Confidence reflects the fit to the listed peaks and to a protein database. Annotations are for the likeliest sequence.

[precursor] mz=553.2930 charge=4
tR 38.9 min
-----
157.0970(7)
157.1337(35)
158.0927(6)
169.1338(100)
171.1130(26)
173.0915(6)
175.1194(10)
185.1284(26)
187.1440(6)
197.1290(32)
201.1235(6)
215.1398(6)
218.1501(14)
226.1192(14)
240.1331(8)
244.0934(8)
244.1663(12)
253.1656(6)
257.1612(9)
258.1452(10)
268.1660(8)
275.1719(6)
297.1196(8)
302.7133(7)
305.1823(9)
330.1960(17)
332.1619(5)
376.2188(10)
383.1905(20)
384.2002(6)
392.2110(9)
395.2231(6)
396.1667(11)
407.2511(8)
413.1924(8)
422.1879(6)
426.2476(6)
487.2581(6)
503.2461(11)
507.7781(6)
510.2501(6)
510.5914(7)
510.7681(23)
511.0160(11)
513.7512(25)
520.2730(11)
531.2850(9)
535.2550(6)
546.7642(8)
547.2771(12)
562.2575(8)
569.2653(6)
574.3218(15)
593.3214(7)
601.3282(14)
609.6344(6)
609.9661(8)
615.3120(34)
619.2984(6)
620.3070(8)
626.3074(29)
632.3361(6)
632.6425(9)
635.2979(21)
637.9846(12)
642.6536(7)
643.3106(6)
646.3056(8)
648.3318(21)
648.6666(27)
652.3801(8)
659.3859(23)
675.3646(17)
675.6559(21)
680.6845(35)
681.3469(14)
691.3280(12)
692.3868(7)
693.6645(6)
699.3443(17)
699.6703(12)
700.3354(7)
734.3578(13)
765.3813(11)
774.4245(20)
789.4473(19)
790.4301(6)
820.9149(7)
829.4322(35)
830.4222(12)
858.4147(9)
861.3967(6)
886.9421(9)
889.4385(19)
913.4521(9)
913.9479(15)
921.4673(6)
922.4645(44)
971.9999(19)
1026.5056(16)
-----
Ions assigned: {"y2+ +QK": 275.1719, "y5+ +ERV": 659.3859, "y5++": 330.1960, "y7+ +DD": 889.4385, "y8+ +H": 1026.5056, "y8++": 513.7512, "y10++ +PQ": 626.3074, "y13++ +LRH": 829.4322, "y14++ +D": 886.9421, "y15++ +A": 922.4645, "y15+++": 615.3120, "y16++ +V": 971.9999, "y16+++": 648.3318, "y17+++ +P": 680.6845, "y17++++": 510.7681, "b2+ +AV": 171.1130, "b3+ +P": 268.1660, "y2-NH3+": 258.1452, "y4-NH3++": 257.1612, "y9-NH3++": 569.2653, "y13-NH3++": 820.9149, "y15-H2O++": 913.4521, "y15-NH3++": 913.9479, "internal PVAD": 383.1905, "internal LRH": 407.2511, "internal PVADLR": 652.3801, "y17++++ 13C": 511.0160, "y16+++ 13C": 648.6666}
Proposed peptide: AVPVADLRHPQHDDERVQK
Estimated probability: 99%
Modified residues: none; Calculated mass: 2209.1352 Da; Mass error: +3.5 ppm; Backbone bonds with an ion: 10 of 18; Organism: Caenorhabditis elegans; Observed mass: 2209.143 Da; Order not fixed by the main ion series: A1-V2, L7-H9, P10-Q11, E15-V17, Q18-K19

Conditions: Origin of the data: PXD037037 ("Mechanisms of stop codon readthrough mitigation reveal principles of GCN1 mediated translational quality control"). Organisms in this study: Caenorhabditis elegans and Homo sapiens. Proteolysis: trypsin. Setup: Q Exactive HF, HCD.